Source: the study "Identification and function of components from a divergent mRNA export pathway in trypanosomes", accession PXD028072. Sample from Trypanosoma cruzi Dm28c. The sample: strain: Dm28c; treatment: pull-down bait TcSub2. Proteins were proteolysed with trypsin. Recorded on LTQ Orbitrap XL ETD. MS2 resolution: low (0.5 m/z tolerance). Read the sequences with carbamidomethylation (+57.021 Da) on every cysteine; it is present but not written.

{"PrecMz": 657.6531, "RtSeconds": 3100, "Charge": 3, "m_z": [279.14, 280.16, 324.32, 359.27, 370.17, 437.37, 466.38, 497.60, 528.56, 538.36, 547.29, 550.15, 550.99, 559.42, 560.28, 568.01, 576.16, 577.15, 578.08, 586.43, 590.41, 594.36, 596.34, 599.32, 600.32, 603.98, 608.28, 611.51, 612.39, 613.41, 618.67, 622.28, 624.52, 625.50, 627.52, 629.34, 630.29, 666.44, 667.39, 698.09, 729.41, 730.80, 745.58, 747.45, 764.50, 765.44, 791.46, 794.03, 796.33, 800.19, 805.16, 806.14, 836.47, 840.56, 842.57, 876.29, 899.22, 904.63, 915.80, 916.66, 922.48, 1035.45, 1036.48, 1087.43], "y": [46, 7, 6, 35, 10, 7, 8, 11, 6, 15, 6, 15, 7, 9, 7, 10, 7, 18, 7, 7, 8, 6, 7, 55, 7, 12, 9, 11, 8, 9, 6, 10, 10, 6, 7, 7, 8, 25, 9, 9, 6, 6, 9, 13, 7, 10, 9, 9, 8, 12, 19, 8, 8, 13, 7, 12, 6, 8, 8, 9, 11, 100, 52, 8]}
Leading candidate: YGAADVEKDGEAVQSYLR
Estimated confidence: 99%
Lower-ranked matches: none
Modified residues: none
Error: -0.3 ppm
Share of listed intensity explained: 25%
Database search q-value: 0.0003
Protein match: Uncharacterized protein (TCDM_07206, V5BJN0)
Protein positions: 264-281
Precursor neutral mass: 1969.937 Da
Order not shown by the fragments: D5-V6, E7-E11, S15-Y16
Explained peaks:
538.36 → y4
559.42 → b11-H2O 2+ or b6-H2O
577.15 → b6
578.08 → b6 isotope
603.98 → b12 2+
624.52 → y11-H2O 2+
666.44 → y5
667.39 → y5 isotope
698.09 → y12 2+
747.45 → y13 2+ or y6-H2O
765.44 → y6
805.16 → y14 2+
836.47 → y7
840.56 → y15 2+
842.57 → b16 2+
876.29 → y16 2+
899.22 → b17 2+
904.63 → y17 2+